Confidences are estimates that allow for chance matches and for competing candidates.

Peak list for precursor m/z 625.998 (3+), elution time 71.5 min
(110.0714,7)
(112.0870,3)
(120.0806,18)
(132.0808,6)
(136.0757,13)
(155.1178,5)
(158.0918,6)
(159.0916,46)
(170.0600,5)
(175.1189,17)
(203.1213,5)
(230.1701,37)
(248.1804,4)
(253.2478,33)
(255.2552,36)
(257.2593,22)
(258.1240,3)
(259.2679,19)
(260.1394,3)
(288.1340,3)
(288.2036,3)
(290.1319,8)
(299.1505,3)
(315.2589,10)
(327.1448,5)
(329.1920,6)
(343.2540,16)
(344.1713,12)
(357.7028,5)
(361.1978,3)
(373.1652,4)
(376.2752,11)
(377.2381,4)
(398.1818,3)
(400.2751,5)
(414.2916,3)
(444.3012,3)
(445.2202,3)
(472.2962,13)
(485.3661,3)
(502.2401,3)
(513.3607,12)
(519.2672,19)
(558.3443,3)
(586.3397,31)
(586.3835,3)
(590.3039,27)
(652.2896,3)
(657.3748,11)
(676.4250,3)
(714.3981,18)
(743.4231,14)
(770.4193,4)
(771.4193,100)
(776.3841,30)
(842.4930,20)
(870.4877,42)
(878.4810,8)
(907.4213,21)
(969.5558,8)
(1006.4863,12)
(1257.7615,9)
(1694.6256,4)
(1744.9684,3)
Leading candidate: (+229.16)-IENAGGVVMWAGTWR
Est. probability: 0.99
Alternative assignments: none
Elemental formula: C82[13C]4H131N22[15N]O22S
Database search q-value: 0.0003
Organism: Pisum sativum
Annotated peaks: 112.0870 R-NH3 immonium, 158.0918 y1-NH3, 159.0916 W immonium, 175.1189 y1, 230.1701 intact tag, 258.1240 internal-WA, 260.1394 y4²⁺, 288.1340 internal-TW, 315.2589 a1, 343.2540 b1, 344.1713 y2-NH3, 361.1978 y2, 444.3012 a2, 445.2202 y3-NH3, 472.2962 b2, 502.2401 y4-NH3, 519.2672 y4, 558.3443 a3, 586.3397 b3, 590.3039 y5, 657.3748 b4, 714.3981 b5, 743.4231 a6, 771.4193 b6, 776.3841 y6, 842.4930 a7, 870.4877 b7, 907.4213 y7, 969.5558 b8, 1006.4863 y8

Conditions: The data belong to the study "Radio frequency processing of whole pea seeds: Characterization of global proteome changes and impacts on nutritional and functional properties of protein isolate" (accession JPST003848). The sample analysed here came from Lathyrus oleraceus subsp. oleraceus. The sample: material: seed protein isolate. Digest: trypsin. The spectra were recorded on Q Exactive.